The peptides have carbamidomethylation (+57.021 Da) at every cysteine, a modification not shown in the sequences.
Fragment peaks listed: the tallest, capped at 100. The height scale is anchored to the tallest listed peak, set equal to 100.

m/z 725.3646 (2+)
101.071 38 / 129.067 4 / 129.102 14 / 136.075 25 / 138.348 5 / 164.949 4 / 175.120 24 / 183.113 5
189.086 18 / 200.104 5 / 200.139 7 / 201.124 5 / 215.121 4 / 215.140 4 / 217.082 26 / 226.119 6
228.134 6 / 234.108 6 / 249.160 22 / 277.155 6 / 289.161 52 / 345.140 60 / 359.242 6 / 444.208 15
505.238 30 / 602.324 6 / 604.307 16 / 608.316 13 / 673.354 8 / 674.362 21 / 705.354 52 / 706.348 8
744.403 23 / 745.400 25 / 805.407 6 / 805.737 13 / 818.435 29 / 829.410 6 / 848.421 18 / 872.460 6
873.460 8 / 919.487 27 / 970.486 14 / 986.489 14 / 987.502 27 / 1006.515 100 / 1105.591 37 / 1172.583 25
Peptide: SEQVSTLTVTDNR (very strong)
Mods: none
Error: +2.7 ppm
Share of listed intensity explained: 63%
Bond coverage: 10 of 12
Species: Frankia alni
Measured neutral mass: 1448.715 Da
Residues whose order the peaks leave open: S1-E2, T10-D11
Peak assignments:
- 101.071: imm. Q
- 175.120: y1
- 183.113: internal TV-H2O
- 189.086: a2
- 200.139: internal QV-CO
- 201.124: internal TV
- 215.140: internal TL
- 217.082: b2
- 228.134: internal QV
- 289.161: y2
- 345.140: b3
- 444.208: b4
- 505.238: y4
- 604.307: y5
- 608.316: y11-H2O^2
- 705.354: y6
- 818.435: y7
- 919.487: y8
- 1006.515: y9
- 1105.591: y10

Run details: Sample species: Frankia alni. Sample details: strain: ACN14a. Digest: trypsin. Mass spectrometer used: Q Exactive HF.